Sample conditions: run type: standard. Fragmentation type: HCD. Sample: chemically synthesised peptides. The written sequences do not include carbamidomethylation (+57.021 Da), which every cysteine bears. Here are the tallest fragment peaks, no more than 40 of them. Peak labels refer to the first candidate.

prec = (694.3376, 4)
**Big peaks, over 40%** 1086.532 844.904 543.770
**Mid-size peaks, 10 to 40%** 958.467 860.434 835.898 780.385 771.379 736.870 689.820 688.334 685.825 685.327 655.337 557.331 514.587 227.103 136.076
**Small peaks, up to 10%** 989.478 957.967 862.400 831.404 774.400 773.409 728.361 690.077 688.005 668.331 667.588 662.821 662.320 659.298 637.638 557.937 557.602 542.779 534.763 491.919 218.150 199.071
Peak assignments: {"immonium Y": 136.076, "y2": 218.150, "int(EP)": 227.103, "y10-H2O^2": 534.763, "b10^2": 542.779, "y10^2": 543.770, "y5": 557.331, "b12^2": 655.337, "prec-NH3^4": 690.077, "b13-NH3^2": 728.361, "b13^2": 736.870, "b14-H2O^2": 771.379, "y7": 773.409, "b14^2": 780.385, "b15-H2O^2": 835.898, "b15^2": 844.904, "y8": 860.434, "y9": 989.478, "y10": 1086.532}
Match: RPWEGKTAASPQYSEPESSEPLEAK (90%)
Mods: none
Elemental formula: C121H184N32O43
Calculated mass: 2773.3195 Da
Precursor mass error: +0.6 ppm
Intensity explained: 73%
Order not shown by the fragments: R1-S10, P11-Q12, S19-E20, P21-E23, A24-K25